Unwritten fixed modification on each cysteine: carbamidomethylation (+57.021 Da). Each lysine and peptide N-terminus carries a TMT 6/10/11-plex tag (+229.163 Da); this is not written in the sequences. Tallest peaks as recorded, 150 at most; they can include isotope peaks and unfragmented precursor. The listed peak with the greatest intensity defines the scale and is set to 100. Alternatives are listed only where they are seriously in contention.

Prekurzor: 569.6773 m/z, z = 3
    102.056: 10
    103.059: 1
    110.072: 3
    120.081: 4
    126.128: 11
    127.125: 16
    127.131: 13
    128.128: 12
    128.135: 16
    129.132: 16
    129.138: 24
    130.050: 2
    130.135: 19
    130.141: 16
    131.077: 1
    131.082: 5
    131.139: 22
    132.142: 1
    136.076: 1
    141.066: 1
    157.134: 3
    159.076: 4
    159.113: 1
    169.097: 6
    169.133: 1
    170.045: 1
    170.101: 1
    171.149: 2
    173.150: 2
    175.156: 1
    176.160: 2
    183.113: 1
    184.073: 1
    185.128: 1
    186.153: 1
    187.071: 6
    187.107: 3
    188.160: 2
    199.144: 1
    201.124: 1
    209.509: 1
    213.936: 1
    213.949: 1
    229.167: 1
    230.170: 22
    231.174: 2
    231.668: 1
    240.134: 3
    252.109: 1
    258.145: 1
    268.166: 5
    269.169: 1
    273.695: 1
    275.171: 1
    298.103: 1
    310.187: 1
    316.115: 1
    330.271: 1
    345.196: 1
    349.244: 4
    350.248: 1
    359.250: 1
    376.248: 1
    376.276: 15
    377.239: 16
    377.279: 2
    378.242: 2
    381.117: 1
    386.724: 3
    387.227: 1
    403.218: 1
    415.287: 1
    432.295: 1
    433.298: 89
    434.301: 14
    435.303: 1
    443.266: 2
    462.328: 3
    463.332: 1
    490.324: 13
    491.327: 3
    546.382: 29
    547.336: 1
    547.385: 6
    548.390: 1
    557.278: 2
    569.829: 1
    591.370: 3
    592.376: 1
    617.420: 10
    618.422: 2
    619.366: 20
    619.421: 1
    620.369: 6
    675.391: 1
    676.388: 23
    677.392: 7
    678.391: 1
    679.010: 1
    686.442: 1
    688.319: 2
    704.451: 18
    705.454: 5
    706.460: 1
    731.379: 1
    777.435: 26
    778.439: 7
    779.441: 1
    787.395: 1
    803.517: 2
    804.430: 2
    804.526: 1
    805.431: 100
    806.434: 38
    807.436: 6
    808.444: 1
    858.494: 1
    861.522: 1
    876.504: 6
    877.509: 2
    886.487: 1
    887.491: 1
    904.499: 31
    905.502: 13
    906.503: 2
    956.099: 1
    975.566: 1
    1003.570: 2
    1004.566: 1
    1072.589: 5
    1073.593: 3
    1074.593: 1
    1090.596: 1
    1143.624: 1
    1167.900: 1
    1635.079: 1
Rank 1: FIEGEVVSALGK [0.99]
Elemental formula: C73[13C]8H133N15[15N]2O22
Calculated monoisotopic mass: 1706.0020 Da
Precursor error: +4.7 ppm
Backbone bonds with an ion: 11 of 11
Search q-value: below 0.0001
From protein: Actin-binding LIM protein 2 (Ablim2, Q8BL65)
Position in protein: 89-100
Residues whose order the peaks leave open: none
Fragment assignments:
805.431  b5
433.298  y2
806.434  b5 M+1
904.499  b6
546.382  y3
777.435  a5
129.138  reporter ion
676.388  b4
230.170  intact tag
131.139  reporter ion
619.366  b3
130.135  reporter ion
704.451  y5
128.135  reporter ion
130.141  reporter ion
129.132  reporter ion
377.239  b1
127.125  reporter ion
376.276  y1
434.301  y2 M+1
127.131  reporter ion
490.324  b2
905.502  b6 M+1
128.128  reporter ion
126.128  reporter ion
102.056  immonium E
617.420  y4
778.439  a5 M+1
677.392  b4 M+1
169.097  internal VS-H2O
187.071  internal EG
876.504  a6
807.436  b5 M+2
620.369  b3 M+1
547.385  y3 M+1
705.454  y5 M+1
131.082  internal SA-CO
1072.589  b8-H2O
349.244  a1
120.081  immonium F
159.076  internal SA
240.134  internal VSA-H2O
491.327  b2 M+1
157.134  internal AL-CO
462.328  a2
591.370  a3
1073.593  b8-H2O M+1
187.107  internal VS
378.242  b1 M+1
906.503  b6 M+2
377.279  y1 M+1
877.509  a6 M+1
1003.570  b7
618.422  y4 M+1
171.149  internal VV-CO
803.517  y6
231.174  intact tag M+1
273.695  y3++
1004.566  b7 M+1
886.487  b6-H2O
159.113  internal VS-CO
686.442  y5-H2O
548.390  y3 M+2
779.441  a5 M+2
619.421  y4 M+2
435.303  y2 M+2
1090.596  b8
804.526  y6 M+1
298.103  internal EGE-H2O
415.287  y2-H2O
199.144  internal VV
706.460  y5 M+2
1074.593  b8-H2O M+2
132.142  reporter ion M+1
185.128  internal AL
103.059  immonium E M+1
678.391  b4 M+2
350.248  a1 M+1
316.115  internal EGE
592.376  a3 M+1
975.566  a7
359.250  y1-NH3
808.444  b5 M+3
258.145  internal VSA
1143.624  b9-H2O
141.066  internal SA-H2O
887.491  b6-H2O M+1
463.332  a2 M+1
170.101  internal VS-H2O M+1

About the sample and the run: Biological source: Mus musculus. Sample details: material: skeletal muscle. Proteins were subjected to digestion with trypsin. Spectrometer: Q Exactive HF.